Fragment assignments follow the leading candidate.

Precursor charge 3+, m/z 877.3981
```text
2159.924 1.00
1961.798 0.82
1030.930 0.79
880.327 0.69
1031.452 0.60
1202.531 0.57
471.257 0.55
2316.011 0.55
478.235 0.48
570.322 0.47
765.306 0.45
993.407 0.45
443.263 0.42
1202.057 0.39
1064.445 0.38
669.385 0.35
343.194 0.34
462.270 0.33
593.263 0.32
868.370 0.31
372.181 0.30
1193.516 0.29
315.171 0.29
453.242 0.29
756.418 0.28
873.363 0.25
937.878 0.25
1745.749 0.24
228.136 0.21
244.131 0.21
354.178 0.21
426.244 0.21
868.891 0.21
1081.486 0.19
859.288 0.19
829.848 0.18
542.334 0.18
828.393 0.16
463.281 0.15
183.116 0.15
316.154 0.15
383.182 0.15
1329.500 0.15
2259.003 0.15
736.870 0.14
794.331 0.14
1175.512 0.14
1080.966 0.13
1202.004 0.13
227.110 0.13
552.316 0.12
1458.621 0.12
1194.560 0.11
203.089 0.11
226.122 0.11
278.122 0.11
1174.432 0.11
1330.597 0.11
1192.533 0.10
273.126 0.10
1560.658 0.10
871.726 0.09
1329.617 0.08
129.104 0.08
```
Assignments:
y5	593.263
y7	765.306
y8	880.327
y9	993.407
y10	1064.445
y13	1458.621
y14^2	794.331
y15^2	829.848
y16	1745.749
y16^2	873.363
y17^2	937.878
y18	1961.798
y19^2	1030.930
y20	2159.924
y21	2259.003
y22	2316.011
b3	228.136
b4	315.171
b5	372.181
b6	471.257
b7	570.322
b8	669.385
b9	756.418
y23-17^2	1193.516
b5-18	354.178
b6-18	453.242
b7-18	552.316
a6	443.263
precursor-17^3	871.726
int. VSG	244.131
Shortlist:
1. GAVSGVVVSESAEEHQALDGDDESSR, 99%
Modifications: none; Error: -0.6 ppm; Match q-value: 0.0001; Observed mass: 2629.172 Da

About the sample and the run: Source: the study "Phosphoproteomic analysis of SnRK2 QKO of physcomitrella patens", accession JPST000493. Conditions of this sample: organism: Physcomitrella patens. Enzyme used for proteolysis: trypsin. The measurements were made on TripleTOF 5600.